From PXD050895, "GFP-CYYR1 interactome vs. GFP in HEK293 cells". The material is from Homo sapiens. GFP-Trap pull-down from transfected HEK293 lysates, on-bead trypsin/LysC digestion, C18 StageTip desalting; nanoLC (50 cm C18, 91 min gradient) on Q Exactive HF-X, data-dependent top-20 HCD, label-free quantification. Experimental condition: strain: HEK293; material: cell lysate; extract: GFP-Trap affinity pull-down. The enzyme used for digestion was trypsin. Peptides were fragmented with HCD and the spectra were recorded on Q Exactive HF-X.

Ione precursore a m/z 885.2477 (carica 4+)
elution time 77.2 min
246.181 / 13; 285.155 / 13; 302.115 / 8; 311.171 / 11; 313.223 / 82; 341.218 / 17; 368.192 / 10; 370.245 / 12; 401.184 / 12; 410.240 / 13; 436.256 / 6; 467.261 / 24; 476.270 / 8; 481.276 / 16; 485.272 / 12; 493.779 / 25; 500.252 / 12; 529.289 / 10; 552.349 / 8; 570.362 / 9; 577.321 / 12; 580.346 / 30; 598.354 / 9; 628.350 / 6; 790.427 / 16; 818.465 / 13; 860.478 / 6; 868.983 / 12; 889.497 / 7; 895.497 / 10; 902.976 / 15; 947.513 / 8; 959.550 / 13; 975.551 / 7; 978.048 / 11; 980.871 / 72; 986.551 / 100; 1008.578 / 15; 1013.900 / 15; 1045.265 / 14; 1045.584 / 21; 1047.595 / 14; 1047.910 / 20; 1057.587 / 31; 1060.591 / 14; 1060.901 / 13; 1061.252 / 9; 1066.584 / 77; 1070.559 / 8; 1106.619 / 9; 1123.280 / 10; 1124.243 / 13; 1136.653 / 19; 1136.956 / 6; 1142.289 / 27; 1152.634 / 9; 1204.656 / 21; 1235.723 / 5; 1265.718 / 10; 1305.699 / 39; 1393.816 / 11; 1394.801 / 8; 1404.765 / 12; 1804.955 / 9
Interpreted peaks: 246.181 y2; 476.270 y4; 577.321 y5; 790.427 y7; 889.497 y8; 986.551 y9; 493.779 y9^2; 1057.587 y10; 529.289 y10^2; 1204.656 y11; 1305.699 y12; 1404.765 y13; 1804.955 y17; 902.976 y17^2; 980.871 y28^3; 1013.900 y29^3; 1047.595 y30^3; 1066.584 y31^3; 1123.280 y33^3; 1142.289 y34^3; 341.218 b4; 598.354 b7; 1235.723 b13; 485.272 y9-NH3^2; 481.276 b6-H2O; 580.346 b7-H2O; 313.223 a4; 570.362 a7; 285.155 int(GGIG); 302.115 int(PGM(+15.99)); 311.171 int(PVN); 401.184 int(PGM(+15.99)V); 410.240 int(PVNV); 500.252 int(PGM(+15.99)VV)
Ranked matches:
- IGGIGTVPVGRVETGVLKPGM(+15.99)VVTFAPVNVTTEVK (near certain)
Modifications: oxidation on M21 | Theoretical neutral mass: 3536.9640 Da | Mass error: -0.7 ppm | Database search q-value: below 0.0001 | Observed mass: 3536.962 Da | Stretches of unproven order: G3-I4, P8-E13, T14-K18, P19-V22, N29-V30, T32-E33, V34-K35